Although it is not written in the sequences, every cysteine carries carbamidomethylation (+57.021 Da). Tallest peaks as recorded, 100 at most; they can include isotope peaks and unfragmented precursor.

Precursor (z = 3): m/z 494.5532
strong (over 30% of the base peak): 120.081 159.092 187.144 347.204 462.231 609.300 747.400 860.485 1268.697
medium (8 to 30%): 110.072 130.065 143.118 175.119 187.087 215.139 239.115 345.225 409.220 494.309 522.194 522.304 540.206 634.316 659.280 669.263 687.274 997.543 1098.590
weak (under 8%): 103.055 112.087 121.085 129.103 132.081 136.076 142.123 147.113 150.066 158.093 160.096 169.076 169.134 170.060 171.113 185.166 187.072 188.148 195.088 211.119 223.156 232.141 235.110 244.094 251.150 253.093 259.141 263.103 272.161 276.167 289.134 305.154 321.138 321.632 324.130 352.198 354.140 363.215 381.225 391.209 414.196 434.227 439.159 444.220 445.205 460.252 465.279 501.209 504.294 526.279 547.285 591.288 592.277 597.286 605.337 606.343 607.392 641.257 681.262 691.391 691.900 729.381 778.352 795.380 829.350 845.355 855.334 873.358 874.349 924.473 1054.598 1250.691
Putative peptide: ADHDTFWFDATR 0.99
Mods: none
Molecular formula: C67H88N18O21
Theoretical neutral mass: 1480.6371 Da
Bond coverage: 10 of 11
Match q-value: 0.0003
Protein: Phenylalanine--tRNA ligase alpha subunit (pheS, A0A144BTL3)
Protein positions: 153-164
Measured neutral mass: 1480.638 Da
Order not shown by the fragments: A1-D2
Annotated peaks:
110.072 imm(H)
112.087 imm(R-NH3)
120.081 imm(F)
121.085 imm(F) iso1
158.093 y1-NH3
159.092 imm(W)
160.096 imm(W) iso1
175.119 y1
187.072 b2
259.141 y2-NH3
276.167 y2
305.154 y5 2+
324.130 b3
347.204 y3
354.140 internal-HDT
439.159 b4
444.220 y4-H2O
445.205 y4-NH3
462.231 y4
501.209 internal-HDTF
522.194 b5-H2O
540.206 b5
591.288 y5-H2O
592.277 y5-NH3
609.300 y5
659.280 a6
669.263 b6-H2O
687.274 b6
778.352 y6-NH3
795.380 y6
845.355 a7
873.358 b7

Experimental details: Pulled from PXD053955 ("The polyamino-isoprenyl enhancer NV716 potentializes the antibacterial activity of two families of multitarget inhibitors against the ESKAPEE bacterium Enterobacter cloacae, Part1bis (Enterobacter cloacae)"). Sample from Enterobacter cloacae. Recorded for this sample: strain: ATCC 23355; material: cell lysate; extract: streptavidin enrichment of click-labelled proteins. The proteins were cleaved with trypsin. Acquired on Q Exactive Plus. Fragment m/z values are singly charged equivalents where a charge could be assigned, and as recorded otherwise.